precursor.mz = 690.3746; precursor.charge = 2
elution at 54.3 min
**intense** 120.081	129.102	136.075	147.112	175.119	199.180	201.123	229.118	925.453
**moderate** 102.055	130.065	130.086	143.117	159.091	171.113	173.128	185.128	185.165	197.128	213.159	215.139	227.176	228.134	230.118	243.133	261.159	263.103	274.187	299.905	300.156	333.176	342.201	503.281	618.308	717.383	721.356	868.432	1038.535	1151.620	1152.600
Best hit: VQ[Deamidated]LIGFGNFEVR
Certainty: 98%
Also possible: nothing close
Modifications: deamidation on Q2
Calculated monoisotopic mass: 1378.7245 Da
Precursor error: +7.3 ppm
Explained intensity: 61%
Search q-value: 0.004
Observed mass: 1378.735 Da
Labelled peaks:
120.08 → imm. F
229.12 → b2
925.45 → y8
201.12 → a2
175.12 → y1
199.18 → internal LI-CO
1038.54 → y9
342.20 → b3
215.14 → internal Q[Deamidated]L-CO
721.36 → y6
171.11 → internal IG
1151.62 → y10
102.06 → imm. E
243.13 → internal Q[Deamidated]L
227.18 → internal LI
868.43 → y7
143.12 → internal IG-CO
274.19 → y2

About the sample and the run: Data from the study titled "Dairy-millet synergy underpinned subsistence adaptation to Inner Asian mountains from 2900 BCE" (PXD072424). Recorded for this sample: organism: Homo sapiens; material: dental calculus; extract: EDTA demineralization, FASP tryptic digest. The proteins were cleaved with trypsin. Run on Q Exactive HF.